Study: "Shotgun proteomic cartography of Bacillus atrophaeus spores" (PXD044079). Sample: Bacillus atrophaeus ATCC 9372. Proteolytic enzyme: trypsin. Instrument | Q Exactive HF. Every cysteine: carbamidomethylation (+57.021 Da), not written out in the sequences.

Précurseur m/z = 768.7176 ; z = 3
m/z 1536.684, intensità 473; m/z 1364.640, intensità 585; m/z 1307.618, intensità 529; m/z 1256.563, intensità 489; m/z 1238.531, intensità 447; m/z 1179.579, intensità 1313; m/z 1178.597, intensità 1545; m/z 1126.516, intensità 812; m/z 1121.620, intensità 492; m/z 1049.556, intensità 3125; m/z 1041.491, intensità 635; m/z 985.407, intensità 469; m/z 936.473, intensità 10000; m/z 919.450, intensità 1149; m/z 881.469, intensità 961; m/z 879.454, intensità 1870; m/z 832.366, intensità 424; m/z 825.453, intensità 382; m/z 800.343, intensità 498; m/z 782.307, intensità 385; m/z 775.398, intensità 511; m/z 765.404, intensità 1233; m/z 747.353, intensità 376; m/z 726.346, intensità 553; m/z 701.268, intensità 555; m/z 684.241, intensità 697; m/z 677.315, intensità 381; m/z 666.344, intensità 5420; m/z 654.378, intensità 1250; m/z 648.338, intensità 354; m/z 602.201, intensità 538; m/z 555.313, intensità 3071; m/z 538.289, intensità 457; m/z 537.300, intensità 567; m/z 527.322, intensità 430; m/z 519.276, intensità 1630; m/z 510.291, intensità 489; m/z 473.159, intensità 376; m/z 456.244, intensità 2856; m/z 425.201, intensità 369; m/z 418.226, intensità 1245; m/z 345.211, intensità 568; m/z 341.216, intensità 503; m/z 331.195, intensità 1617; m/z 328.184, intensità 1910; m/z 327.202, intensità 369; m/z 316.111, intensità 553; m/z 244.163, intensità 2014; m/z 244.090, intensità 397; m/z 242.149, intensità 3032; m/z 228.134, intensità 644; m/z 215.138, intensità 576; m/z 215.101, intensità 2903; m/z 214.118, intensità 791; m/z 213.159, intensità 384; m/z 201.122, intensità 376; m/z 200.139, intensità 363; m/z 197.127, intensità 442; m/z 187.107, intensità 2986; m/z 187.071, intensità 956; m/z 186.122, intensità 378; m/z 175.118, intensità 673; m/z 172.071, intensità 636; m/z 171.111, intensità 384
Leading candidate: DVLQVVNGDGEEIGNVFTSSPK (0.99)
PTMs: none; Elemental formula: C99H158N26O37; Theoretical neutral mass: 2303.1281 Da; Precursor error: +1.2 ppm; Matched intensity: 80%; Bonds covered: 18 of 21; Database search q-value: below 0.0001; Protein's organism: Bacillus atrophaeus; Residues the ladder does not order: D1-V2, G10-E11, P21-K22
Marked peaks:
ion	m/z
int IG	171.111
int NG	172.071
int VN-CO	186.122
int GE	187.071
a2	187.107
int QV-CO	200.139
int VL	213.159
int VN	214.118
b2	215.101
int QV	228.134
int LQ	242.149
y2	244.163
int GEE	316.111
int QVV	327.202
b3	328.184
y3	331.195
int VLQ	341.216
y4	418.226
b4	456.244
y5	519.276
b5-H2O	537.300
b5-NH3	538.289
b5	555.313
y6-H2O	648.338
b6	654.378
y6	666.344
y7	765.404
b8	825.453
y8	879.454
y9-NH3	919.450
y9	936.473
y10	1049.556
b11	1126.516
y11	1178.597
b12-NH3	1238.531
y13	1364.640
y15	1536.684